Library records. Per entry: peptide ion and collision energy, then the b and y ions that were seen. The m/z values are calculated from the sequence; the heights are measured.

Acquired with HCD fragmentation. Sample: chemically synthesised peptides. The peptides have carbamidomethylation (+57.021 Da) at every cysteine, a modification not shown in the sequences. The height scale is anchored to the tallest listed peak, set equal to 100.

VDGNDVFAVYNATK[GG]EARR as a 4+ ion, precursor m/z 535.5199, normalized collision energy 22
175.119,1 (y1)
215.103,6 (b2)
386.167,4 (b4)
408.214,9 (y9 3+)
437.746,3 (y6 2+)
441.237,9 (y10 3+)
464.916,7 (y11 3+)
473.265,6 (y7 2+)
501.194,37 (b5)
513.939,26 (y12 3+)
530.286,32 (y8 2+)
600.262,24 (b6)
611.818,100 (y9 2+)
642.326,1 (y16 3+)
661.352,67 (y10 2+)
680.668,3 (y17 3+)
696.871,96 (y11 2+)
747.331,9 (b7)
770.405,92 (y12 2+)
818.368,11 (b8)
819.939,4 (y13 2+)
877.453,3 (y14 2+)
917.436,4 (b9)

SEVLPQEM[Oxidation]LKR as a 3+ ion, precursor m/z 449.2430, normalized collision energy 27
175.119,3 (y1)
217.082,29 (b2)
316.150,10 (b3)
410.721,2 (y6 2+)
459.247,100 (y7 2+)
515.789,22 (y8 2+)
563.333,1 (y4)
565.324,12 (y9 2+)
692.376,4 (y5)
820.435,4 (y6)
917.487,13 (y7)

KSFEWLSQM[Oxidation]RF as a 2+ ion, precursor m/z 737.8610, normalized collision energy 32
166.086,6 (y1)
216.134,31 (b2)
322.187,11 (y2)
363.203,16 (b3)
469.223,11 (y3)
492.245,29 (b4)
597.281,16 (y4)
655.322,10 (b10 2+)
678.325,23 (b5)
684.313,100 (y5)
791.409,23 (b6)
797.397,69 (y6)
878.441,5 (b7)
983.477,71 (y7)
1006.499,5 (b8)
1112.519,40 (y8)
1259.588,37 (y9)
1346.620,48 (y10)

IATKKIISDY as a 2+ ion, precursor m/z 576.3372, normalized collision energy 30
182.081,85 (y1)
185.128,54 (b2)
286.176,10 (b3)
297.108,43 (y2)
384.140,25 (y3)
428.287,2 (b8 2+)
484.277,70 (y8 2+)
485.800,97 (b9 2+)
497.224,9 (y4)
519.795,100 (y9 2+)
542.366,16 (b5)
610.308,4 (y5)
655.450,40 (b6)
738.403,24 (y6)
768.534,38 (b7)
855.566,15 (b8)
866.498,18 (y7)
967.546,61 (y8)
970.593,10 (b9)
1038.583,23 (y9)

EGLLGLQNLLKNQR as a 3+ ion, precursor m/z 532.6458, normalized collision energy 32
175.119,3 (y1)
187.071,10 (b2)
300.155,8 (b3)
303.178,2 (y2)
386.245,1 (y6 2+)
417.220,10 (y3)
443.267,4 (y7 2+)
507.296,13 (y8 2+)
545.315,14 (y4)
563.838,10 (y9 2+)
592.349,100 (y10 2+)
648.891,32 (y11 2+)
658.399,16 (y5)
705.433,5 (y12 2+)
733.944,3 (y13 2+)
771.484,6 (y6)
885.526,10 (y7)
1013.585,4 (y8)